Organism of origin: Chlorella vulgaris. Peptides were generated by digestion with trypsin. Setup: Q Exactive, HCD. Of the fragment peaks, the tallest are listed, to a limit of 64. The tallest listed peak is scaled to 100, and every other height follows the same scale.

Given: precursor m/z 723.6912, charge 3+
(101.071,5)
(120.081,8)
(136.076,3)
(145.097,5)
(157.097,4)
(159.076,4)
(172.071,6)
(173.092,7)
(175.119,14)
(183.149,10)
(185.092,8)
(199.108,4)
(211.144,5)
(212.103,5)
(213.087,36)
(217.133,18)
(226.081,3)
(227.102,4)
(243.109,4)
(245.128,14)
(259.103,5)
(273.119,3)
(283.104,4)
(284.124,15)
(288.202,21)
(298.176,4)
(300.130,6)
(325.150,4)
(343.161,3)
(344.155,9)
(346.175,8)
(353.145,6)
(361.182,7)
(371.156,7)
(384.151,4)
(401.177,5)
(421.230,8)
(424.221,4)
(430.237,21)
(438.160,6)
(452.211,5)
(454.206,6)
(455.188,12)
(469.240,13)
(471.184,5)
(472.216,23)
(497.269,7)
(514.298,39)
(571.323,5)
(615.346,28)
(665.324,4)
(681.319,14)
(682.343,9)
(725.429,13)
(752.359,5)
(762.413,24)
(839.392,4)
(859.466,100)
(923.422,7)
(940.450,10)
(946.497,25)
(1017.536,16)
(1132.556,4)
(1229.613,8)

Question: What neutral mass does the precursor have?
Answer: In daltons, 2168.052, from (m/z − 1.00728) × 3.

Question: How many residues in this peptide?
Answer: A total of 21 residues.

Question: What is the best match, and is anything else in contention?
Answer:
1) ATGNQPISGNPDASPFTPELR 0.99

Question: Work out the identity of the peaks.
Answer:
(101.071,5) [imm Q]
(120.081,8) [imm F]
(136.076,3) [unknown]
(145.097,5) [a(2)]
(157.097,4) [SP-CO internal]
(159.076,4) [TG internal]
(172.071,6) [GN internal]
(173.092,7) [b(2)]
(175.119,14) [y(1)]
(183.149,10) [PI-CO internal]
(185.092,8) [SP internal]
(199.108,4) [TP internal]
(211.144,5) [PI internal]
(212.103,5) [b(3)-H2O]
(213.087,36) [PD internal]
(217.133,18) [PF-CO internal]
(226.081,3) [unknown]
(227.102,4) [PE internal]
(243.109,4) [NQ internal]
(245.128,14) [PF internal]
(259.103,5) [SGN internal]
(273.119,3) [TGN internal]
(283.104,4) [unknown]
(284.124,15) [PDA internal]
(288.202,21) [y(2)]
(298.176,4) [PIS internal]
(300.130,6) [GNQ internal]
(325.150,4) [unknown]
(343.161,3) [unknown]
(344.155,9) [b(4)]
(346.175,8) [PFT internal]
(353.145,6) [unknown]
(361.182,7) [unknown]
(371.156,7) [PDAS internal]
(384.151,4) [GNPD internal]
(401.177,5) [TGNQ internal]
(421.230,8) [y(7)-H2O(2+)]
(424.221,4) [unknown]
(430.237,21) [y(7)(2+)]
(438.160,6) [unknown]
(452.211,5) [unknown]
(454.206,6) [b(5)-H2O]
(455.188,12) [b(5)-NH3]
(469.240,13) [PISGN internal]
(471.184,5) [unknown]
(472.216,23) [b(5)]
(497.269,7) [y(4)-NH3]
(514.298,39) [y(4)]
(571.323,5) [unknown]
(615.346,28) [y(5)]
(665.324,4) [b(7)-NH3]
(681.319,14) [unknown]
(682.343,9) [unknown]
(725.429,13) [unknown]
(752.359,5) [b(8)-NH3]
(762.413,24) [y(6)]
(839.392,4) [unknown]
(859.466,100) [y(7)]
(923.422,7) [b(10)-NH3]
(940.450,10) [b(10)]
(946.497,25) [y(8)]
(1017.536,16) [y(9)]
(1132.556,4) [y(10)]
(1229.613,8) [y(11)]